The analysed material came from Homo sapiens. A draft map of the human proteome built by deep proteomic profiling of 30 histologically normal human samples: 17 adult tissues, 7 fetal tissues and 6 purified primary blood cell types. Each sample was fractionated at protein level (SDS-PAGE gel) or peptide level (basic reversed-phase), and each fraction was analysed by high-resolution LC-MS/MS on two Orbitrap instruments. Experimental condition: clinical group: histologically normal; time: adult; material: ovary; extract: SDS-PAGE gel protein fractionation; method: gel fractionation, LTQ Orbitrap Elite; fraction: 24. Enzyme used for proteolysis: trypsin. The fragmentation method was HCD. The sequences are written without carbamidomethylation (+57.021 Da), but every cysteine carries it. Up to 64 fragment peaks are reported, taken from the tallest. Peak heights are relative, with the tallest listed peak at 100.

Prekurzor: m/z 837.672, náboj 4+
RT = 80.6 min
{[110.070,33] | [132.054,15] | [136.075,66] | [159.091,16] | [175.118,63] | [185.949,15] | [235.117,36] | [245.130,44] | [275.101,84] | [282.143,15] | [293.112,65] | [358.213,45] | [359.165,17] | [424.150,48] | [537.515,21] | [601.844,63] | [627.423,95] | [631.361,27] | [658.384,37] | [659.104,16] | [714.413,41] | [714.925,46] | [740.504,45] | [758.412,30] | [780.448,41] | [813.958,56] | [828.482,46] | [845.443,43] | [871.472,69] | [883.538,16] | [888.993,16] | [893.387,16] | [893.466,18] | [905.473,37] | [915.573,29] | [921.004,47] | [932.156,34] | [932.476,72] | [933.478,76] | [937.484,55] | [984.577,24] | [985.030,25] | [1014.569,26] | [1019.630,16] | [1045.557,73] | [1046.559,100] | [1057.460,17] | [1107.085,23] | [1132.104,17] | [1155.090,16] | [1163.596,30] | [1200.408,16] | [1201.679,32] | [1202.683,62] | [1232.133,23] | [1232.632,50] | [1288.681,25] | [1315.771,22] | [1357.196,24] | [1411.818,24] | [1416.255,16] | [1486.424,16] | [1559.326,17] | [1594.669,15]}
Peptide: [Carbamyl]-SYMLPHLHNGWQVDQAILSEEDRVVVIR
ID confidence: 90%
PTMs: carbamylation on the N-terminus; Theoretical neutral mass: 3346.6881 Da; Bond coverage: 11 of 27; Protein match: Thioredoxin-like protein 4A (TXNL4A, P83876); Measured neutral mass: 3346.659 Da; Order taken from the database: S1-L4, N9-W11, Q15-A16, I17-I27
Fragment annotation: 871.472 [y15^2+], 136.075 [imm. Y], 175.118 [y1], 813.958 [y14^2+], 937.484 [y24^3+], 1232.632 [y21^2+ 13C], 921.004 [y16^2+], 714.413 [y12^2+], 110.070 [imm. H], 1163.596 [y20^2+], 1288.681 [y22^2+], 985.030 [y17^2+], 1357.196 [y23^2+], 1232.133 [y21^2+], 1155.090 [y20-NH3^2+], 159.091 [imm. W]